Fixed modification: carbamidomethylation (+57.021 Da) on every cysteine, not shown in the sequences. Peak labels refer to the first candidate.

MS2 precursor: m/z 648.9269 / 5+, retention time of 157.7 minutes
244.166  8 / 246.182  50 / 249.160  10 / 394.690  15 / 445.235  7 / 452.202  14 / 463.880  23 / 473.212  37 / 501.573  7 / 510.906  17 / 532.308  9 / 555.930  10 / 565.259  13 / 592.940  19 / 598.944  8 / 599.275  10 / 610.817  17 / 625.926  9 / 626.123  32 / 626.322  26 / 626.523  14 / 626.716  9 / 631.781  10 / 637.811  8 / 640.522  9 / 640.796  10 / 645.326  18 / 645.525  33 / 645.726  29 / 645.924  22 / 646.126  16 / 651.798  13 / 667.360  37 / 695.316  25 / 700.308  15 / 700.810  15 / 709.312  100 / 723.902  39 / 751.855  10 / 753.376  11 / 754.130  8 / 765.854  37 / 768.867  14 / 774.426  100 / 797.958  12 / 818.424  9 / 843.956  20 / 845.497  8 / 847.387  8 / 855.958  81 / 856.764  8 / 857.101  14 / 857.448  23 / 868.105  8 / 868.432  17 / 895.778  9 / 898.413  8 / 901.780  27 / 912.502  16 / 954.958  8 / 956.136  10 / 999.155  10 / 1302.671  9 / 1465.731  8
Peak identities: 246.182 [y2], 394.690 [b6++], 445.235 [internal RCK], 452.202 [b7++], 473.212 [b11+++], 510.906 [b12+++], 565.259 [b13+++], 598.944 [b14+++], 599.275 [b14+++ isotope], 610.817 [y10++], 631.781 [b10-H2O++], 645.326 [p-H2O^5], 645.525 [p-NH3^5], 645.726 [p-NH3^5 isotope], 645.924 [p-NH3^5 2nd isotope], 646.126 [p-NH3^5 3rd isotope], 667.360 [y11++], 700.308 [b11-H2O++], 700.810 [b11-H2O++ isotope], 709.312 [b11++], 723.902 [y12++], 753.376 [y6], 765.854 [b12++], 774.426 [y13++], 818.424 [y20+++], 847.387 [b13++], 855.958 [y14++], 856.764 [y21+++], 857.101 [y21+++ isotope], 868.105 [b21+++], 868.432 [b21+++ isotope], 901.780 [b22+++], 912.502 [y15++], 956.136 [b23+++], 999.155 [b24+++]
Suggested sequence: DIRCKDDEFTHLYTLIVRPDNTYEVK
Certainty: almost certain, 99%
Theoretical neutral mass: 3239.5921 Da
Matched intensity: 70%
Cleavages seen: 14 of 25
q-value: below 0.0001
Measured neutral mass: 3239.598 Da
Order not shown by the fragments: D1-K5, E8-H11, V17-D20, V25-K26

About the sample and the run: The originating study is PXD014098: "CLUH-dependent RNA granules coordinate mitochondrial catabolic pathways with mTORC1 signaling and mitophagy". Taxonomy: Mus musculus. Sample conditions: material: primary hepatocytes; genotype: liver-specific Cluh knockout. The proteins had been digested by trypsin. Spectra were acquired by HCD fragmentation; the instrument was Q Exactive.